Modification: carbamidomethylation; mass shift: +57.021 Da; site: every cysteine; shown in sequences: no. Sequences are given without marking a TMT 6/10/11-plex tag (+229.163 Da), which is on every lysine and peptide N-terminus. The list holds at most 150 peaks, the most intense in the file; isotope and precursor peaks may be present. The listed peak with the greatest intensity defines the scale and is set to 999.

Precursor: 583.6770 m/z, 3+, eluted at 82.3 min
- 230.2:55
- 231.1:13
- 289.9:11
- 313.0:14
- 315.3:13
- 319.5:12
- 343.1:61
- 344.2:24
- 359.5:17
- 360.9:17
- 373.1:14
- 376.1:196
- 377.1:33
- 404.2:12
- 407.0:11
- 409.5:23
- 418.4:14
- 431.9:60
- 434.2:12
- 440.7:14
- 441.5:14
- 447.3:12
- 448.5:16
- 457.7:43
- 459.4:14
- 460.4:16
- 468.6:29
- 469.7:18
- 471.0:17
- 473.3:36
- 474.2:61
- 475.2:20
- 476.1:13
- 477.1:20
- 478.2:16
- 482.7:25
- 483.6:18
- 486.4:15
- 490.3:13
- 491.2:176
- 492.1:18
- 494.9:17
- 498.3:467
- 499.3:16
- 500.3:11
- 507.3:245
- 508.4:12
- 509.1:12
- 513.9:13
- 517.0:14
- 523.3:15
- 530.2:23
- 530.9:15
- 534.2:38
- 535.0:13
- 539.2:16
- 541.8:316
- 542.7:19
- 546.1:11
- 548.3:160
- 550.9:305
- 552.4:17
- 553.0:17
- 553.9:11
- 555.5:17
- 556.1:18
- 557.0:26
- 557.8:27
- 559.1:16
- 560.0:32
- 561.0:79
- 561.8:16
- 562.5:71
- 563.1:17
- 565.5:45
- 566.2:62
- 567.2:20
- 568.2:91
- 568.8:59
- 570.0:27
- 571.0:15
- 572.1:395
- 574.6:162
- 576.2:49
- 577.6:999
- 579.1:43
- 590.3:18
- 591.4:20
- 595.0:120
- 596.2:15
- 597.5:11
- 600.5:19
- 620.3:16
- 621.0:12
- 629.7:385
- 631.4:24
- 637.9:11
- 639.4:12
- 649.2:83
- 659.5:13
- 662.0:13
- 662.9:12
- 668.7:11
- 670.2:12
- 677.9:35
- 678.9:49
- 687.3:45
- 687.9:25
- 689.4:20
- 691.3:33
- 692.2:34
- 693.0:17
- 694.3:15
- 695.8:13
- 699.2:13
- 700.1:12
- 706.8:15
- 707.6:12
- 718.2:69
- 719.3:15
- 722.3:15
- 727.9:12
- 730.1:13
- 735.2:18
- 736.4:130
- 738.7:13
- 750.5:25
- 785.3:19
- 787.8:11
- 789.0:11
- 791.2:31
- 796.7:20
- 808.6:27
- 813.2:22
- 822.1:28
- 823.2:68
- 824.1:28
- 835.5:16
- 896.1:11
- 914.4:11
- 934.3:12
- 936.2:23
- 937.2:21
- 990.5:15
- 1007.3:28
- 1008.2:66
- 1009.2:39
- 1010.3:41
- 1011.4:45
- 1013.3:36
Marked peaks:
m/z 376.1: y1 +K
m/z 491.2: y2 +D
m/z 649.2: y4 +AS
m/z 736.4: y5 +S
m/z 574.6: y9++
m/z 507.3: b8++
m/z 550.9: b9++ +S
m/z 629.7: b11++ +AS
m/z 498.3: b8-H2O++
m/z 541.8: b9-H2O++
m/z 577.6: parent-H2O+++
m/z 377.1: y1 M+1
m/z 492.1: y2 M+1
Best match: VGTNVLTVSASDK, 0.99
Precursor error: +0.3 ppm
Backbone bonds with an ion: 5 of 12
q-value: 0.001
Protein match: Protocadherin Fat 3 (Fat3, Q8BNA6)
Position in protein: 486-498
Protein's organism: Mus musculus

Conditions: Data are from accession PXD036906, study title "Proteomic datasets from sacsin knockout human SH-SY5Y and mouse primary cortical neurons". Source species: Mus musculus. The proteins underwent trypsin digestion. Precursor fragmentation: CID. Fragment masses are of low resolution, good to about 0.5 m/z.